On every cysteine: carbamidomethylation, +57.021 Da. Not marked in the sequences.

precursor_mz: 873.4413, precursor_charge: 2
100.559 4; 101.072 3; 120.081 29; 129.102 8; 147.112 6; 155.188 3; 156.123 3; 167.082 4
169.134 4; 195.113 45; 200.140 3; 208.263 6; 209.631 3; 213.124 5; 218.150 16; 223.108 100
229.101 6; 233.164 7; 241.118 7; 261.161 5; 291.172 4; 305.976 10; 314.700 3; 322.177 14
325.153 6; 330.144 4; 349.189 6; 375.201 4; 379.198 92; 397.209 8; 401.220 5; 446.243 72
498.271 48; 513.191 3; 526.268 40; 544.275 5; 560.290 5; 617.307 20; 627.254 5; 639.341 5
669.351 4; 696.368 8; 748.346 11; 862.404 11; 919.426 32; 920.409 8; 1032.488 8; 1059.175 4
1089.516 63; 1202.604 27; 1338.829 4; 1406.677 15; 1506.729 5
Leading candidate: [Acetyl]-TPVGFIGLGNMGNPMAK
Est. probability: 85%
Close rivals: another sequence or form (15%)
Elemental formula: C77H124N20O22S2 | Theoretical neutral mass: 1744.8640 Da | Error: +2.3 ppm | Matched intensity: 73% | Protein: 3-hydroxyisobutyrate dehydrogenase, mitochondrial (HIBADH, P31937) | Location: 40-56 | Precursor neutral mass: 1744.868 Da
Annotated peaks: y1 = 147.112 | y2 = 218.150 | y3 = 349.189 | y4 = 446.243 | y5 = 560.290 | y6 = 617.307 | y7 = 748.346 | y10 = 1032.488 | y11 = 1089.516 | y12 = 1202.604 | y14 = 1406.677 | b2 = 241.118 | b4 = 397.209 | b5 = 544.275 | y1-H2O = 129.102 | y2-H2O = 200.140 | b2-H2O = 223.108 | b3-H2O = 322.177 | b4-H2O = 379.198 | b5-H2O = 526.268 | b6-H2O = 639.341 | b7-H2O = 696.368 | a2 = 213.124 | internal-PM = 229.101 | internal-FI-CO = 233.164 | internal-FI = 261.161 | internal-GFIG = 375.201 | internal-PVGF = 401.220 | F immonium = 120.081

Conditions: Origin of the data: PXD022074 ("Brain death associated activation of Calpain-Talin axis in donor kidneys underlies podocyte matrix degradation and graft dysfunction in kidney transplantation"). In terms of species, the sample is from Homo sapiens. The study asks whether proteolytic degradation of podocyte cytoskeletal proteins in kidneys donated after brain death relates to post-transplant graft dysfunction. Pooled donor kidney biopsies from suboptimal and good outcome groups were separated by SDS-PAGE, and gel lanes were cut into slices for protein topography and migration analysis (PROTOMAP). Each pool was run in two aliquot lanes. Conditions of this sample: run type: fraction series; material: kidney cortex biopsy, pooled; fraction: gel slice 17. The digestion used trypsin. MS instrument: Q Exactive HF.